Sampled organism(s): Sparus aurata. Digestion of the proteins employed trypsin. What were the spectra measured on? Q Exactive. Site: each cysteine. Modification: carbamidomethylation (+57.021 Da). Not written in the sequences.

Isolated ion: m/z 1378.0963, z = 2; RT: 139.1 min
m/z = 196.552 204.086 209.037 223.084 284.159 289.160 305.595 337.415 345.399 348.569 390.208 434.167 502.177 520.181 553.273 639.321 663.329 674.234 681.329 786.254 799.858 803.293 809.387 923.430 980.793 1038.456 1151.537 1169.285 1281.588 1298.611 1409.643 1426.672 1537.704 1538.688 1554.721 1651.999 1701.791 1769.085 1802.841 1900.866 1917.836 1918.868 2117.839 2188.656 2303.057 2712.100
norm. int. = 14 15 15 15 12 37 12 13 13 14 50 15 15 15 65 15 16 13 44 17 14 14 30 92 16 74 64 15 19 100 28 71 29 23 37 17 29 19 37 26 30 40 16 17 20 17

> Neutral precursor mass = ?
2754.178 Da; that is (m/z − 1.00728) times 2.

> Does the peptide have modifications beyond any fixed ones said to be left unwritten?
No reportable modification.

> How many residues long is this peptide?
Residues: 23.

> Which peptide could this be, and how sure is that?
SSDTENGFDTFQQFLDNQQYTNR, probability 0.99

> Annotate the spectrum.
y2 = 289.160; y3 = 390.208; int(NGFD) = 434.167; b5-H2O = 502.177; b5 = 520.181; y4 = 553.273; y5 = 681.329; y6 = 809.387; y7 = 923.430; y8 = 1038.456; y9 = 1151.537; y10-NH3 = 1281.588; y10 = 1298.611; y11-NH3 = 1409.643; y11 = 1426.672; y12-NH3 = 1537.704; y12 = 1554.721; y13 = 1701.791; y14 = 1802.841